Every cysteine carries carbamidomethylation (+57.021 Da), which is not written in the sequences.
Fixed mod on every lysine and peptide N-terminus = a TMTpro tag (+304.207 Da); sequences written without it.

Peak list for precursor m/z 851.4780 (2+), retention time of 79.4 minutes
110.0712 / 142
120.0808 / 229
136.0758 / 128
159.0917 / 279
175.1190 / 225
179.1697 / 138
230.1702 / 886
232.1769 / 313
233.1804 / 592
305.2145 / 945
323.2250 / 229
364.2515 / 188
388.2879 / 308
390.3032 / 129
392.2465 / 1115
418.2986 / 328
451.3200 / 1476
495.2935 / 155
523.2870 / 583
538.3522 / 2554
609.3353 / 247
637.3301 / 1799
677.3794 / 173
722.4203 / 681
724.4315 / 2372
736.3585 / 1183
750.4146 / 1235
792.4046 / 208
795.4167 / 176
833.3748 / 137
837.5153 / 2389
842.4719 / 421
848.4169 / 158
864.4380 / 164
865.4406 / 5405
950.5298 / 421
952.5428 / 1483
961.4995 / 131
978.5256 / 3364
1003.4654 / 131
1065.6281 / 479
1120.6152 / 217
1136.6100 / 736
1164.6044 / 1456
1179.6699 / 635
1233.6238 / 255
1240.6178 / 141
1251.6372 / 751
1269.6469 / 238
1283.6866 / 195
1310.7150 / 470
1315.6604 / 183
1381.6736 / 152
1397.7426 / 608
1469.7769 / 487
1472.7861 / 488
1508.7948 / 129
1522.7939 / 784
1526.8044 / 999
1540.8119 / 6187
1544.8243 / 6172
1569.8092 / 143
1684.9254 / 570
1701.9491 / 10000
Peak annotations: {"p": 1701.95, "b5": 865.44, "b6": 978.53, "y2": 538.35, "y4": 837.52, "y3": 724.43, "b3": 637.33, "y5": 952.54, "y1": 451.32, "b7": 1164.60, "b4": 750.41, "b1": 392.25, "intact tag": 305.21, "b8": 1251.64, "a7": 1136.61, "a4": 722.42, "y7": 1179.67, "b2": 523.29, "y6": 1065.63, "y8": 1310.72, "a6": 950.53, "p-H2O^2": 842.47, "immonium W": 159.09, "b8-H2O": 1233.62, "a3": 609.34, "a1": 364.25, "b5-NH3": 848.42, "a2": 495.29, "b6-NH3": 961.50}
Putative IDs: {"SMNIDLWSK": "near certain, 99%"}
Modifications: only the fixed ones
Molecular formula: C64[13C]14H126N14[15N]4O21S
Cleavages seen: 8 of 8
Protein match: Leucine-rich PPR motif-containing protein, mitochondrial (Lrpprc, Q5SGE0)
Position in protein: 550-558
Protein's organism: Rattus norvegicus
Neutral mass: 1700.941 Da

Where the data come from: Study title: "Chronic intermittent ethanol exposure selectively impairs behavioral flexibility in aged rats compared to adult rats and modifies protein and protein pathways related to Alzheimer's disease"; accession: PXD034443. Sample origin: Rattus norvegicus. The digest was prepared with trypsin. Source instrument: Q Exactive HF.